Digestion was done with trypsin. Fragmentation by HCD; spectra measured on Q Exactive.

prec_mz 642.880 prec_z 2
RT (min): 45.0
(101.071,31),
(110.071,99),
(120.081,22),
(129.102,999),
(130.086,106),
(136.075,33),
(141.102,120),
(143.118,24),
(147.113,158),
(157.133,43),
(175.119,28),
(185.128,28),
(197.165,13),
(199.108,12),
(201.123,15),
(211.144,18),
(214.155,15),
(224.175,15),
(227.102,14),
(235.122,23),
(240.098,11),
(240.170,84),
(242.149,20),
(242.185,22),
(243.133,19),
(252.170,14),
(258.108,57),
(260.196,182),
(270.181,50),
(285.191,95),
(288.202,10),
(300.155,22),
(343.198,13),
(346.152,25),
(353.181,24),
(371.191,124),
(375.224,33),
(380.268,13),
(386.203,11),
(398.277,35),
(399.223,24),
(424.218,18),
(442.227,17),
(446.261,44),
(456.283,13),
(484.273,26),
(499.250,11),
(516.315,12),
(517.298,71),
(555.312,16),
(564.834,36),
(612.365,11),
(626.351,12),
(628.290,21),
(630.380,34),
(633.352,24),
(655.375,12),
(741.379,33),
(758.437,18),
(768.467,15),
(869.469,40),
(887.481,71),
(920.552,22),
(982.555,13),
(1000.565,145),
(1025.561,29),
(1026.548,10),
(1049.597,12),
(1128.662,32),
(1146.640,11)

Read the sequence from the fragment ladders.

Precursor neutral mass is 1283.745 Da (m/z 642.880, charge state 2+).

y ladder as read from the C-terminus, with water plus a proton (19.018) as the base:
y1 147.113: +128.095 = K
y2 260.196: +113.083 = L/I
y3 375.224: +115.028 = D
y4 446.261: +71.037 = A
y5 517.298: +71.037 = A
y6 630.380: +113.082 = L/I
y7 758.437: +128.057 = Q
y8 887.481: +129.044 = E
y9 1000.565: +113.084 = L/I
y10 1128.662: +128.097 = K
How far from the last y ion to MH+? 156.09 = V with the terminal +57.02

b series | from N-terminus | start H+ (1.007):
b2 285.191: +284.184 = maybe K + R; order not shown
b3 398.277: +113.086 = L/I
b5 655.375: +257.098 = maybe A + W, or C(+57.02) + P, or E + Q; order not shown
b6 768.467: +113.092 = L/I
b? 1025.561: +257.094 = maybe C(+57.02) + P, or E + Q; order not shown
From the final b ion to the full peptide (MH+, water subtracted): 241.18 = maybe K + L/I; order not shown

The matched peptide reads (cam)-VKLEQIAADIK and has a calculated mass of 1283.745 Da. The mass differences alone cannot distinguish L from I.

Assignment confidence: 0.85
Fragment ions: imm. Q 101.071; a1 129.102; y1-NH3 130.086; y1 147.113; int. IA-CO 157.133; int. IA 185.128; int. QI-CO 214.155; int. EQ-H2O 240.098; int. QI 242.149; y2-H2O 242.185; int. LE 243.133; int. EQ 258.108; y2 260.196; b2 285.191; int. ADI 300.155; int. LEQ-H2O 353.181; int. LEQ 371.191; y3 375.224; b3-H2O 380.268; b3 398.277; int. EQIA 442.227; y4 446.261; int. LEQI 484.273; y5 517.298; y10²⁺ 564.834; y6-H2O 612.365; y6 630.380; b5 655.375; y7 758.437; b6 768.467; y8-H2O 869.469; y8 887.481; y9-H2O 982.555; y9 1000.565; b9 1025.561; y10 1128.662